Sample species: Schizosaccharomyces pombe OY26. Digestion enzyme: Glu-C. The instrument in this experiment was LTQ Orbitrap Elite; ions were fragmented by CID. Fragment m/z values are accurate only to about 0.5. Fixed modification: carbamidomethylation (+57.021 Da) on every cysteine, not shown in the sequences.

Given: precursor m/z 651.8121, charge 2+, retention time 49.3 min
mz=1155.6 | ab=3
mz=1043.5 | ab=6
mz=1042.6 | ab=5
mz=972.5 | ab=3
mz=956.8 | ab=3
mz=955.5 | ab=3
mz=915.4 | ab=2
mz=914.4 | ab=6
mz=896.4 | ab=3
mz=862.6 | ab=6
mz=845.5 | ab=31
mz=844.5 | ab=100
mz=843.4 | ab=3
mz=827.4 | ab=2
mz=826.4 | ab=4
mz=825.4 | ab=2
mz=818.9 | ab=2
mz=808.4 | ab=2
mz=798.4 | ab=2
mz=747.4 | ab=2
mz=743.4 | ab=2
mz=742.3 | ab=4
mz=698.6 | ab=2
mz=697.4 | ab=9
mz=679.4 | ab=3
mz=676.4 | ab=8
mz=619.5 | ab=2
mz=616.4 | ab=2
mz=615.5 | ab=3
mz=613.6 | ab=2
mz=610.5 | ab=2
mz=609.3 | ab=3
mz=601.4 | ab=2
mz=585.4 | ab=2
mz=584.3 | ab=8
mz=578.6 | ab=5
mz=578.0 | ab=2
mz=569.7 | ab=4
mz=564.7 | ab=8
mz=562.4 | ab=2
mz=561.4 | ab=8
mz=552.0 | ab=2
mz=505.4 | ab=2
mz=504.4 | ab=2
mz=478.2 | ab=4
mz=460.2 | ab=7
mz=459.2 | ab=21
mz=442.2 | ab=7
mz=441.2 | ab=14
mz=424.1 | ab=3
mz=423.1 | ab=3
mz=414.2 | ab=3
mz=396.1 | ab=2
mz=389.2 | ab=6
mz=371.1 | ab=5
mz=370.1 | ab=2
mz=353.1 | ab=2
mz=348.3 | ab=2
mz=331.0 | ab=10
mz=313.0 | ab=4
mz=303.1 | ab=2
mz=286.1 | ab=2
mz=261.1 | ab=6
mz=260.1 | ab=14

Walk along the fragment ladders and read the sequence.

The precursor sits at m/z 651.8121 with charge 2+, so the neutral mass is 1301.610 Da.

y-ion series, C-terminus onward, starting at 19.018 (water plus a proton):
y? 389.2: +370.2 = a gap that this step does not resolve
y? 561.4: +172.2 = maybe A + T, or D + G; order not shown
y? 676.4: +115.0 = D
y? 747.4: +71.0 = A
y? 844.5: +97.1 = P
y? 972.5: +128.0 = K/Q
y? 1043.5: +71.0 = A
What is left from the last y ion to MH+: 259.1 = maybe C(+57.02) + V, or K/Q + M; order not shown

From a start of one proton (1.007), the b ions read from the N-terminal end:
b? 260.1: +259.1 = maybe C(+57.02) + V, or K/Q + M; order not shown
b? 331.0: +70.9 = A
b? 459.2: +128.2 = K/Q
b? 742.3: +283.1 = maybe P + W; order not shown
b? 843.4: +101.1 = T
b? 914.4: +71.0 = A
b? 1042.6: +128.2 = K/Q
b? 1155.6: +113.0 = L/I
MH+ less water exceeds the last b ion by 129.0, corresponding to E

So far the sequence reads <gap 259.1>A(K/Q)PADTA(K/Q)LE, with masses in place of the unread parts. Read L as L or I.

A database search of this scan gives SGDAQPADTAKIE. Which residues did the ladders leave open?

259.1 = SGD (calculated 259.080)
Its calculated mass is 1301.610 Da, and the precursor gives 1301.610.

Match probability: 0.99
Peaks accounted for:
mz,ion
260.1,b3
303.1,a4
313.0,b4-H2O
331.0,b4
371.1,y3-H2O
389.2,y3
441.2,b5-H2O
459.2,b5
561.4,y5
562.4,y5 M+1
609.3,b7-H2O
676.4,y6
742.3,b8
743.4,b8 M+1
747.4,y7
825.4,b9-H2O
843.4,b9
844.5,y8
845.5,y8 M+1
896.4,b10-H2O
914.4,b10
915.4,b10 M+1
955.5,y9-NH3
972.5,y9
1042.6,b11
1043.5,y10
1155.6,b12